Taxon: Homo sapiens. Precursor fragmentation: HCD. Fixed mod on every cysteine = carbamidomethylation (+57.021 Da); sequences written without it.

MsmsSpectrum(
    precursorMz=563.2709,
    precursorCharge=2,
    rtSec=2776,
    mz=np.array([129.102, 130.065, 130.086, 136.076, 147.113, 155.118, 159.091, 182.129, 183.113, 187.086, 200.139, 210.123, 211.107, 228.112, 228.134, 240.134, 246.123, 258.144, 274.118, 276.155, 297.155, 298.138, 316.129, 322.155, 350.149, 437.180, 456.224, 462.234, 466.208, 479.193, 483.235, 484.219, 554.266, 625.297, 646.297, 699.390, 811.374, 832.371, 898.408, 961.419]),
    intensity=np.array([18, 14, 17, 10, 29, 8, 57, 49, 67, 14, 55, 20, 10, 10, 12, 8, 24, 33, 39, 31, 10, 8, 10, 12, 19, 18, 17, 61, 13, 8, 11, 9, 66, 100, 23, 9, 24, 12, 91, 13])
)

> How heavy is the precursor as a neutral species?
Computed: 1124.527 Da. Method: (m/z − 1.00728) × 2.

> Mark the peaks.
147.113,y1
276.155,y2
462.234,y3
625.297,y4
811.374,y5
898.408,y6
228.134,b2
129.102,y1-H2O
130.086,y1-NH3
258.144,y2-H2O
210.123,b2-H2O
211.107,b2-NH3
297.155,b3-H2O
298.138,b3-NH3
483.235,b4-H2O
484.219,b4-NH3
646.297,b5-H2O
832.371,b6-H2O
961.419,b7-H2O
200.139,a2
554.266,parent-H2O++
246.123,int SW-CO
274.118,int SW
316.129,int WE
322.155,int WY-CO
350.149,int WY
437.180,int SWY
479.193,int YWE
136.076,imm Y
159.091,imm W

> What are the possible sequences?
QVSWYWEK
P(correct): 0.99
Lower-ranked matches: none in contention

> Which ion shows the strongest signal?
That peak, m/z 625.297, is y4: the last 4 residues (YWEK), charge 1+.

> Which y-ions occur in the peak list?
y1, y2, y3, y4, y5 and y6.